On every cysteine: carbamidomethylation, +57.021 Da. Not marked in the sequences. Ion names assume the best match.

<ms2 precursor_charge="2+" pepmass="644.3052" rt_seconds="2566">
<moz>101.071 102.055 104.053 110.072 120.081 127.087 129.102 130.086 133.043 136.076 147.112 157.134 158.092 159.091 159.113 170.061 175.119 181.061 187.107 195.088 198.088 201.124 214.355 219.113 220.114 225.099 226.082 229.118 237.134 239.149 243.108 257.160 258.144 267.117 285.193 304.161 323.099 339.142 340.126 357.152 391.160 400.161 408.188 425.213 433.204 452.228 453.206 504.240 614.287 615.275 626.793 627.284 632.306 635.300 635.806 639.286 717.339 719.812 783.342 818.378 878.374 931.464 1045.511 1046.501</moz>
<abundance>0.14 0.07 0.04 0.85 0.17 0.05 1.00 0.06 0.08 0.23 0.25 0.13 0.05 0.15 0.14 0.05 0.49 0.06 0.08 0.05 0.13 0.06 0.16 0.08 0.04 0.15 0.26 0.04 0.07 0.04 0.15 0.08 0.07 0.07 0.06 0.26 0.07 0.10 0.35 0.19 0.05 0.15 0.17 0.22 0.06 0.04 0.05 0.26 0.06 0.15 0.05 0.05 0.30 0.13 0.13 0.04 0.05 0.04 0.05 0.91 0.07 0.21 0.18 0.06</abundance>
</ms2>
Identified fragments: y6 = 818.378; y1 = 175.119; b3-NH3 = 340.126; y5 = 632.306; y2 = 304.161; b2-NH3 = 226.082; y4 = 504.240; y7 = 931.464; b3 = 357.152; y8 = 1045.511; b2-H2O = 225.099; imm W = 159.091; b2 = 243.108; y5-NH3 = 615.275; a1 = 101.071; prec-H2O++ M+1 = 635.806; prec-H2O++ = 635.300; b3-H2O = 339.142; imm E = 102.055; y5-H2O = 614.287; y3 = 433.204; b4-NH3 = 453.206; y1-NH3 = 158.092; b5-NH3 = 639.286; b4-H2O = 452.228
Peptide call: QNNIWQAEER (99%)
Modifications: none
Elemental formula: C54H82N18O19
Calculated monoisotopic mass: 1286.6004 Da
Cleavages seen: 8 of 9
From protein: Galectin (DPMN_130760, A0A9D4H5P5)
Location: 235-244
Species: Dreissena polymorpha
Precursor neutral mass: 1286.596 Da
Residues whose order the peaks leave open: Q1-N2

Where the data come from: The sample analysed here came from Dreissena polymorpha. Peptides were produced with trypsin as the protease. Instrument used: Q Exactive HF.